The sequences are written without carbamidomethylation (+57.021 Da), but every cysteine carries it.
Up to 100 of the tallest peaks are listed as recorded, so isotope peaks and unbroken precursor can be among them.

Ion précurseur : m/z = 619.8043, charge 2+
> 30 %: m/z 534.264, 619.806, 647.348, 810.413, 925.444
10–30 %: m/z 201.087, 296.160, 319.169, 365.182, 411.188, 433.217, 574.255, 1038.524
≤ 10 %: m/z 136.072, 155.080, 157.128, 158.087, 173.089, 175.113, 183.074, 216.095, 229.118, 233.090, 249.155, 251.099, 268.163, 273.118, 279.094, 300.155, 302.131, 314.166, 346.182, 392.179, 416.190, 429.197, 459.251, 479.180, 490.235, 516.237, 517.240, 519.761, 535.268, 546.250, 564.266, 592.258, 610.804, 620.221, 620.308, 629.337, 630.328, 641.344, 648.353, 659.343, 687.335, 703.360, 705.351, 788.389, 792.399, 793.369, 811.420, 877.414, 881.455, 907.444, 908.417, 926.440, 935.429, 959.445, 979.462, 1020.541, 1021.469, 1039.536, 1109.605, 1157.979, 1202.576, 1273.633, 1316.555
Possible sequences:
* EALDYITNGSR - 99%
Calculated monoisotopic mass: 1237.5939 Da
Error: +0.1 ppm
Matched intensity: 85%
Ion assignments: y3 319.169, y4 433.217, y5 534.264, y6 647.348, y7 810.413, y8 925.444, y9 1038.524, y9++ 519.761, b2 201.087, b3 314.166, b4 429.197, b5 592.258, b6 705.351, y4-NH3 416.190, y5-NH3 517.240, y6-H2O 629.337, y6-NH3 630.328, y7-H2O 792.399, y7-NH3 793.369, y8-H2O 907.444, y8-NH3 908.417, b2-H2O 183.074, b3-H2O 296.160, b4-H2O 411.188, b5-H2O 574.255, b6-H2O 687.335, b7-H2O 788.389, b9-H2O 959.445, a2 173.089, a5 564.266, precursor-H2O++ 610.804, precursor++ 619.806, internal LD 229.118, internal TNG 273.118, internal ALD 300.155, y5 isotope 535.268, precursor++ isotope 620.308, y6 isotope 648.353, y7 isotope 811.420, y8 isotope 926.440, y9 isotope 1039.536

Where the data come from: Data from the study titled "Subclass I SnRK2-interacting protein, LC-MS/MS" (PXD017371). The biological material was derived from Arabidopsis thaliana. Recorded for this sample: material: seedlings, GFP immunoprecipitate; extract: anti-GFP co-immunoprecipitation. The enzyme used for digestion was trypsin. The measurements were made on TripleTOF 5600.